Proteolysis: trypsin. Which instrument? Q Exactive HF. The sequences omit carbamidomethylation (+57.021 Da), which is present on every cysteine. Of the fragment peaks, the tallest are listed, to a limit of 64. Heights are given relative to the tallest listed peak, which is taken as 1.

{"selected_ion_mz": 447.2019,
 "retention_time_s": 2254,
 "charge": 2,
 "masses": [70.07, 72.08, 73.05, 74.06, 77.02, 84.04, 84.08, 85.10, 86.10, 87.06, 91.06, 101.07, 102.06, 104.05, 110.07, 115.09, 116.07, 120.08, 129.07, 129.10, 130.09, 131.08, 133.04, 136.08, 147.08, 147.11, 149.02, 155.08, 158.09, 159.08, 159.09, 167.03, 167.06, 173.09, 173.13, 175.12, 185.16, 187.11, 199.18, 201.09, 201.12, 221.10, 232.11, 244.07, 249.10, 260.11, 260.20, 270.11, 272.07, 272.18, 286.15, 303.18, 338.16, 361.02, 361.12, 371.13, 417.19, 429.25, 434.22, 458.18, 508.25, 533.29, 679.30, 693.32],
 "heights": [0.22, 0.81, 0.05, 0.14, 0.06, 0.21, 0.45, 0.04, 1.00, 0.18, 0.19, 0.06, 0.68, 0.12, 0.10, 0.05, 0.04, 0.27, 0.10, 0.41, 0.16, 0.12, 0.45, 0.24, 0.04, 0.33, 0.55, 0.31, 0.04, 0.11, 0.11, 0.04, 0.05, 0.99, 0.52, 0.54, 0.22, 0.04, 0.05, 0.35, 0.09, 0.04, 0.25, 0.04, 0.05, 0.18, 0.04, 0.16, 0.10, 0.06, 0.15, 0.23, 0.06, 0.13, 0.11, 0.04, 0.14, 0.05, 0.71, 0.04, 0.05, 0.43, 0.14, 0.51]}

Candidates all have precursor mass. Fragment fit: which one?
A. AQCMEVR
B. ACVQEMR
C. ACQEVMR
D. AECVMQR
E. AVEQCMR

Best fit: D
Matched b and y ions stand at 1 for A, 1 for B, 1 for C, 7 for D and 1 for E.

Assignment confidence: near certain
Peaks accounted for:
mz,ion
175.12,y1
303.18,y2
434.22,y3
533.29,y4
693.32,y5
201.09,b2
361.12,b3
158.09,y1-NH3
286.15,y2-NH3
417.19,y3-NH3
173.09,a2
72.08,imm V
84.04,imm E-H2O
101.07,imm Q
102.06,imm E
104.05,imm M
133.04,imm C(cam)